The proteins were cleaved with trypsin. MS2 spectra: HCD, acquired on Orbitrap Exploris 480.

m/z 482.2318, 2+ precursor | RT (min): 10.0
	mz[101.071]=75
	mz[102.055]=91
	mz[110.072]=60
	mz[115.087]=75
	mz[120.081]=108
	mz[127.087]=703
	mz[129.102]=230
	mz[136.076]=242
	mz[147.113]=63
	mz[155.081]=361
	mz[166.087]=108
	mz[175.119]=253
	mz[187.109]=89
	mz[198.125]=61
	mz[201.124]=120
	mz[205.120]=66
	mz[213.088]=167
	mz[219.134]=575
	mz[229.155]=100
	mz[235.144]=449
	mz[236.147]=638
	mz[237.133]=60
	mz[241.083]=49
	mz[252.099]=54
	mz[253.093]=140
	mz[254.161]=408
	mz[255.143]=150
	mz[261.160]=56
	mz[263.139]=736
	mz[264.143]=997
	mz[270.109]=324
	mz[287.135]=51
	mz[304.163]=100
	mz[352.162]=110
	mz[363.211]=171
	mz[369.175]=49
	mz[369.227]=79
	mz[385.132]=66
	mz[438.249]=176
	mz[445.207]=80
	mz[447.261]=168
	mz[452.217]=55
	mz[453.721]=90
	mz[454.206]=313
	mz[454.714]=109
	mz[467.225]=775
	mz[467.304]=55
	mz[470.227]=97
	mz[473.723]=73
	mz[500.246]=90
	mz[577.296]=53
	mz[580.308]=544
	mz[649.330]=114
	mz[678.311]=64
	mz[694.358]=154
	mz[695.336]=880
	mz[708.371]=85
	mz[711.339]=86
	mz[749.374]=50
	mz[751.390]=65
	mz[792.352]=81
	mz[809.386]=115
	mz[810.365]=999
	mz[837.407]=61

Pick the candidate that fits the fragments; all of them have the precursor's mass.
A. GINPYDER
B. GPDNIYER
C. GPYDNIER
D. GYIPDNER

The answer is GPDNIYER, option B. Matched fragment ions of the b and y series: 3 for A, 9 for B, 5 for C and 3 for D.

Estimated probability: 99%
Explained peaks: 175.119: y(1), 304.163: y(2), 467.225: y(3), 580.308: y(4), 694.358: y(5), 809.386: y(6), 453.721: y(7)(2+), 155.081: b(2), 270.109: b(3), 287.135: y(2)-NH3, 792.352: y(6)-NH3, 445.207: y(7)-NH3(2+), 252.099: b(3)-H2O, 127.087: a(2), 473.723: prec-NH3(2+), 102.055: immonium E, 136.076: immonium Y